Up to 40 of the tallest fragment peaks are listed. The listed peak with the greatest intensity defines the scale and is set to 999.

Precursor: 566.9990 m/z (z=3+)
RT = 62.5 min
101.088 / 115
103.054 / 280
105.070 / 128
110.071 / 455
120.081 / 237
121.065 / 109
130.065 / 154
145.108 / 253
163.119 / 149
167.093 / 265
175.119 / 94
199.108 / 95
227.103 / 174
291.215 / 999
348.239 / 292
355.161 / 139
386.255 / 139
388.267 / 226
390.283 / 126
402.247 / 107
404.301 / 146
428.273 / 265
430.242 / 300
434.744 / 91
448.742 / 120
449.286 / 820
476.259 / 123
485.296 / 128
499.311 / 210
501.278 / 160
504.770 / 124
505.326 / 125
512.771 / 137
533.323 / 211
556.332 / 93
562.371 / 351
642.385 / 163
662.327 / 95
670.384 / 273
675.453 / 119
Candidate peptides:
#1 (+144.10)-QLFHPEQLITGK(+144.10) | good
Modifications: an iTRAQ 4-plex tag on the N-terminus and an iTRAQ 4-plex tag on K12; Formula: C73[13C]6H127N19[15N]2O20; Intensity explained: 59%; Cleavages seen: 9 of 11; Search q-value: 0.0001; Observed mass: 1697.975 Da
Labelled peaks:
291.215	y1
449.286	y3
110.071	H immonium
562.371	y4
348.239	y2
670.384	b4
145.108	cleaved tag
120.081	F immonium
533.323	b3
227.103	PE internal
642.385	a4
386.255	b2
355.161	PEQ internal
512.771	b7++
505.326	a3
448.742	b6++
675.453	y5
199.108	PE-CO internal

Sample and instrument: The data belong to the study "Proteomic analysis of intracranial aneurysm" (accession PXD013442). Species: Homo sapiens. The sample: material: brain vessel tissue; groups in itraq mix: control and three intracranial aneurysm subgroups (pooled). Peptides were generated by digestion with trypsin. Fragment spectra were generated by HCD and measured on LTQ Orbitrap.